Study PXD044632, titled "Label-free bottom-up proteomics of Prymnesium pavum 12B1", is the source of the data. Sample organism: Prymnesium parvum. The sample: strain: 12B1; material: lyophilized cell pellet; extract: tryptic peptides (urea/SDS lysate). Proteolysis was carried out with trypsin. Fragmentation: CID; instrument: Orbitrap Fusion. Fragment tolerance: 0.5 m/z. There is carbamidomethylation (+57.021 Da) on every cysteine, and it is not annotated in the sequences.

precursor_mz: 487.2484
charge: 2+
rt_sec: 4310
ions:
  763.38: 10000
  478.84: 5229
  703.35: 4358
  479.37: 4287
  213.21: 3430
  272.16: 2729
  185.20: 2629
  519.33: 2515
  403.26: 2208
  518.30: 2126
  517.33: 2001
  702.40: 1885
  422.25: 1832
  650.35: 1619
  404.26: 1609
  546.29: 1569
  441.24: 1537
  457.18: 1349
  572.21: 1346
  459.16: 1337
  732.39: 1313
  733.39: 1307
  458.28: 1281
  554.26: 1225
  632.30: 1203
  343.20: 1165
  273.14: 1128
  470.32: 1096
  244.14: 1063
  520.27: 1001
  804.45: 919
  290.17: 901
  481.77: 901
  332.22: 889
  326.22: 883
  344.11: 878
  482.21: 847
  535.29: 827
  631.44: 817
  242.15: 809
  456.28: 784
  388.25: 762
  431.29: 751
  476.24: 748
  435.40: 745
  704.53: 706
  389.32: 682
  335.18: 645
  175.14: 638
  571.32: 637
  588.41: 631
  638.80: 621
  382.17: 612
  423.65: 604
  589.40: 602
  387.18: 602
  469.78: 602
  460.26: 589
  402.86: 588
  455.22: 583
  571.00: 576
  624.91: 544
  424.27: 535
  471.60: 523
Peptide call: DGVDAILDR
Certainty: 0.99
Could also be: n/a
Modified residues: none | Elemental formula: C40H68N12O16 | Calculated monoisotopic mass: 972.4876 Da | Intensity explained: 12% | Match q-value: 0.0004 | From protein: tyrosine--tRNA ligase (AB1Y20_013694, A0AB34IGG9) | Taxon: Prymnesium parvum | Precursor neutral mass: 972.482 Da | Residues whose order the peaks leave open: D1-V3, A5-I6
Ions assigned: y(1) 175.14, y(2) 290.17, y(3) 403.26, y(6) 702.40, b(3) 272.16, b(4) 387.18, b(6) 571.32, a(3) 244.14